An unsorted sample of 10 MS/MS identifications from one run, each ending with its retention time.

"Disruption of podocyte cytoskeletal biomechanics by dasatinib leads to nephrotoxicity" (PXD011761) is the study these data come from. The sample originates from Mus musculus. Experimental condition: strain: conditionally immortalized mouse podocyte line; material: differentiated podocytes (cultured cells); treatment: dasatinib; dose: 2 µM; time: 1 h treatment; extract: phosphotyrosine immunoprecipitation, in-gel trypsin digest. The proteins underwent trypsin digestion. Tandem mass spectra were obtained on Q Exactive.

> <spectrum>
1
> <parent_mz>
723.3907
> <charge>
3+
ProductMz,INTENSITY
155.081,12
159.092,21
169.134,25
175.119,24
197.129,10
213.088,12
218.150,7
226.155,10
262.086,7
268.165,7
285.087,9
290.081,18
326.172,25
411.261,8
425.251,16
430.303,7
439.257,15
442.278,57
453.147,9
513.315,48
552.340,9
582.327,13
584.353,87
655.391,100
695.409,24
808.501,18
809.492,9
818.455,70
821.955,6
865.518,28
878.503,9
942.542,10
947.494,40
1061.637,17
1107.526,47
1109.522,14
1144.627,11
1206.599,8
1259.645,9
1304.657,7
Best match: GAKPDLILGPVC[Carbamidomethyl]EYAAAPVAR
ID confidence: very high
Ions assigned:
655.391	y7
584.353	y6
818.455	y8
442.278	y4
513.315	y5
1107.526	y10
947.494	y9
865.518	b9
326.172	PDL internal
169.134	PV-CO internal
695.409	b7
175.119	y1
808.501	b8
290.081	C[Carbamidomethyl]E internal
1061.637	b11
425.251	y4-NH3
439.257	PDLI internal
582.327	b6
213.088	PD internal
155.081	GP internal
197.129	PV internal
226.155	KP internal
552.340	PDLIL internal
453.147	C[Carbamidomethyl]EY internal
1206.599	y11
268.165	LGP internal
262.086	C[Carbamidomethyl]E-CO internal
tR = 151.1 min

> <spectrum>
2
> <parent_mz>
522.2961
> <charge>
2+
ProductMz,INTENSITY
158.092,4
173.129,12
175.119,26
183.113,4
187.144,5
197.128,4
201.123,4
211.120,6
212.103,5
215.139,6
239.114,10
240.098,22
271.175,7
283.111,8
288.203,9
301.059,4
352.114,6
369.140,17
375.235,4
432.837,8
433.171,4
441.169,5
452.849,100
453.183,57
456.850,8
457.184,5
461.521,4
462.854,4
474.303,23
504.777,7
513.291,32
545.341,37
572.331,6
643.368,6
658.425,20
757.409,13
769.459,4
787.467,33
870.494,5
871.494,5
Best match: QQELASVLR
ID confidence: very high
Ions assigned:
545.341	y5
787.467	y7
513.291	precursor-H2O²⁺
175.119	y1
474.303	y4
240.098	b2-NH3
658.425	y6
369.140	b3-NH3
239.114	b2-H2O
288.203	y2
271.175	y2-NH3
158.092	y1-NH3
769.459	y7-H2O
tR = 80.5 min

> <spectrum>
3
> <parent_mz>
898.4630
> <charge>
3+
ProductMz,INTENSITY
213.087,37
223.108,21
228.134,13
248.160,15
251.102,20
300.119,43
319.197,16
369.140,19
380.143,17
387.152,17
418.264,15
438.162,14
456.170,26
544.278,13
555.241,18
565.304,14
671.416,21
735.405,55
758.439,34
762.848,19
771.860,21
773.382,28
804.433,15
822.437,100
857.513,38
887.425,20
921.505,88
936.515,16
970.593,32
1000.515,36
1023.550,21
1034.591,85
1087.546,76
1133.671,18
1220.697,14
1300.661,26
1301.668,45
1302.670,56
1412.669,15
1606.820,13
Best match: TGPM[Oxidation]KEINLSPDSSSVIVSGLM[Oxidation]VATK
ID confidence: very high
Ions assigned:
822.437	y8
921.505	y9
1034.591	y10
1087.546	b10
735.405	y7
300.119	SPD internal
857.513	y9-CH4SO
213.087	PD internal
1000.515	b9
758.439	y8-CH4SO
970.593	y10-CH4SO
773.382	b7
771.860	b15-H2O²⁺
1023.550	b10-CH4SO
887.425	b8
1133.671	y11
387.152	SPDS internal
936.515	b9-CH4SO
319.197	y3
418.264	y4
804.433	y8-H2O
248.160	y2
565.304	y5
1220.697	y12
228.134	a3
544.278	b10²⁺
1606.820	y16
tR = 160.1 min

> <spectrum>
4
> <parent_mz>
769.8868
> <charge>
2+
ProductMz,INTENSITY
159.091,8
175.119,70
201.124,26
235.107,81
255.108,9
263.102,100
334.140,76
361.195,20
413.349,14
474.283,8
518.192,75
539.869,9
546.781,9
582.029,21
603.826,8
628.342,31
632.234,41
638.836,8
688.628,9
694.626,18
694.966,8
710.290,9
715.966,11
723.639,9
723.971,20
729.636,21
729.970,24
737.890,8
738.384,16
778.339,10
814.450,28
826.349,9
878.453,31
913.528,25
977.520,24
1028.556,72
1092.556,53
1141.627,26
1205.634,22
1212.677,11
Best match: DFALDVEM[Oxidation]KLWR
ID confidence: very high
Ions assigned:
263.102	b2
235.107	a2
334.140	b3
1028.556	y8-CH4SO
175.119	y1
1092.556	y8
878.453	y6
913.528	y7-CH4SO
977.520	y7
1205.634	y9
361.195	y2
1212.677	y10-CH4SO
546.781	y8²⁺
638.836	y10²⁺
737.890	precursor-CH4SO²⁺
159.091	Imm-W
474.283	y3
tR = 180.1 min

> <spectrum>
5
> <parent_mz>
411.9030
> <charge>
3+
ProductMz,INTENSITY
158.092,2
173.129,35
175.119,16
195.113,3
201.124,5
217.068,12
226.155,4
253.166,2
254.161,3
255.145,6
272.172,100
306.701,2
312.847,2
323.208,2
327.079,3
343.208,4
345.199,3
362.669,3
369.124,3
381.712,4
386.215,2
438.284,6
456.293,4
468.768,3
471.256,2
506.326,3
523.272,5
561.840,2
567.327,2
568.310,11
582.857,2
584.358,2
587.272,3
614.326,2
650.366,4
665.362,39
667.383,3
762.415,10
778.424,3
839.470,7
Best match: SLPPPKLNDPR
ID confidence: very high
Ions assigned:
272.172	y2
665.362	PPKLND internal
173.129	a2
175.119	y1
568.310	PKLND internal
839.470	y7
255.145	y2-NH3
201.124	b2
226.155	PK internal
345.199	y9³⁺
195.113	PP internal
468.768	y8²⁺
254.161	y2-H2O
471.256	KLND internal
323.208	PPK internal
312.847	y8³⁺
614.326	y5
158.092	y1-NH3
tR = 46.6 min

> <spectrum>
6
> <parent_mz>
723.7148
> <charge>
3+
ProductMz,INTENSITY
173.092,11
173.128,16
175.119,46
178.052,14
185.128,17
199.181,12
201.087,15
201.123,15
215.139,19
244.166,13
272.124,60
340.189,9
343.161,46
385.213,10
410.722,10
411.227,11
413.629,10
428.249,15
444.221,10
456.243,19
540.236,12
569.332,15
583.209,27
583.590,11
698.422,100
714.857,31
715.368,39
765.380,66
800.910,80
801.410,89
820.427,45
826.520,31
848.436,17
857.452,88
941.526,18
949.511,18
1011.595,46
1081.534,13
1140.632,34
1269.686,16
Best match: AAEALLATC[Carbamidomethyl]QEGQKPEILAR
ID confidence: very high
Ions assigned:
698.422	y6
801.410	y14²⁺ isotope
857.452	y15²⁺
800.910	y14²⁺
765.380	y13²⁺
272.124	b3
1011.595	y9
343.161	b4
175.119	y1
1140.632	y10
826.520	y7
714.857	y12²⁺
456.243	b5
949.511	y17²⁺
185.128	AL internal
848.436	y15-H2O²⁺
201.087	AE internal
569.332	b6
428.249	a5
173.092	AT internal
tR = 110.7 min

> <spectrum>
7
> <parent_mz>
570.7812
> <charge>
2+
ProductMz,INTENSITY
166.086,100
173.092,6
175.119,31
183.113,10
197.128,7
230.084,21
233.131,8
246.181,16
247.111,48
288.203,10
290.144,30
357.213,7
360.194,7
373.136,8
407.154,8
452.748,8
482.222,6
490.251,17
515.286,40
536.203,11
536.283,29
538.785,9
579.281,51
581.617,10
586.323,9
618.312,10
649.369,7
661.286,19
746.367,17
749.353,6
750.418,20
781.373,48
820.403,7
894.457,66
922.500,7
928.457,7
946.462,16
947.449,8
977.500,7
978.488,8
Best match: VM[Oxidation]IYQDEVK
ID confidence: very high
Ions assigned:
894.457	y7
781.373	y6
247.111	b2
490.251	y4
246.181	y2
183.113	b2-CH4SO
618.312	y5
538.785	precursor-CH4SO²⁺
373.136	QDE internal
407.154	YQD internal
357.213	y3-H2O
977.500	y8-CH4SO
360.194	b3
tR = 41.1 min

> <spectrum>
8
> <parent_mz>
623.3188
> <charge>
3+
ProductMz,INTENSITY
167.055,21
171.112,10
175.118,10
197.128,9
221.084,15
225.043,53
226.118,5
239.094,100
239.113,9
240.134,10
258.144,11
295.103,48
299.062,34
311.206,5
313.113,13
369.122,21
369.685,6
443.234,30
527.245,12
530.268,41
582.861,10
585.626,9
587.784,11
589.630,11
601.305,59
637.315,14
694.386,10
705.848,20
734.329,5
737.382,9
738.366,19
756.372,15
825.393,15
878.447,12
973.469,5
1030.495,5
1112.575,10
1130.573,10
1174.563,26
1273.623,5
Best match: LGSVTHVTTFSHASPGNR
ID confidence: very high
Ions assigned:
601.305	y6
530.268	y5
443.234	y4
1174.563	y11
705.848	y13²⁺
738.366	y7
756.372	y14²⁺
825.393	y8
637.315	y12²⁺
258.144	b3
587.784	y11²⁺
694.386	b7
175.118	y1
171.112	b2
1112.575	b11-H2O
1130.573	b11
240.134	b3-H2O
585.626	y17³⁺
239.113	TH internal
369.685	y7²⁺
1273.623	y12
tR = 47.4 min

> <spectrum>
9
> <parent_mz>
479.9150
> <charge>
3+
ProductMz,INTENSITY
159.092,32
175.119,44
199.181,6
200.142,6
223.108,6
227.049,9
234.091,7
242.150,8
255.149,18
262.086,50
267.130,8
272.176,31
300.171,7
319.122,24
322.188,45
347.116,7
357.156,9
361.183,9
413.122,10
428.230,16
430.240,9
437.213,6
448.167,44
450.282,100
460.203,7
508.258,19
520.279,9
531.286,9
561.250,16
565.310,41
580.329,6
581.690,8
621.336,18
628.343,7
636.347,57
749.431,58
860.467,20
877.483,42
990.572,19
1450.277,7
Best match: TC[Carbamidomethyl]WLQLADFRK
ID confidence: very high
Ions assigned:
450.282	y3
749.431	y6
636.347	y5
262.086	b2
448.167	b3
877.483	y7
565.310	y4
159.092	Imm-W
272.176	WL-CO internal
319.122	C[Carbamidomethyl]W-CO internal
860.467	y7-NH3
990.572	y8
428.230	WLQ internal
561.250	b4
430.240	y7-H2O²⁺
242.150	LQ internal
347.116	C[Carbamidomethyl]W internal
460.203	C[Carbamidomethyl]WL internal
234.091	a2
300.171	WL internal
tR = 117.3 min

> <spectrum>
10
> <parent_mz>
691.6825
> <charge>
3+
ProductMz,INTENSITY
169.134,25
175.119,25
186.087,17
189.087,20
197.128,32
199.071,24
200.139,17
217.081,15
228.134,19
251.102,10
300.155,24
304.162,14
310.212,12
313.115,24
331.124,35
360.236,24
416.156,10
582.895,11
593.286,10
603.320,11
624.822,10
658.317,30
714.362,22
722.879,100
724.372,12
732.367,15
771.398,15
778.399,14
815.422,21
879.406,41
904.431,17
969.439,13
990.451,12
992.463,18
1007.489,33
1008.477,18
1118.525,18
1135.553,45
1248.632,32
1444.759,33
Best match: DTNLGQPVIQQFEQDGRK
ID confidence: very high
Ions assigned:
722.879	y12²⁺
1135.553	y9
331.124	b3
1444.759	y12
1007.489	y8
1248.632	y10
197.128	PV internal
169.134	PV-CO internal
360.236	y3
199.071	b2-H2O
313.115	b3-H2O
714.362	y6-H2O
815.422	y14²⁺
189.087	a2
228.134	NL internal
1118.525	y9-NH3
200.139	NL-CO internal
186.087	GQ internal
732.367	y6
217.081	b2
778.399	y13-NH3²⁺
310.212	PVI internal
990.451	y8-NH3
603.320	y5
624.822	y10²⁺
tR = 131.4 min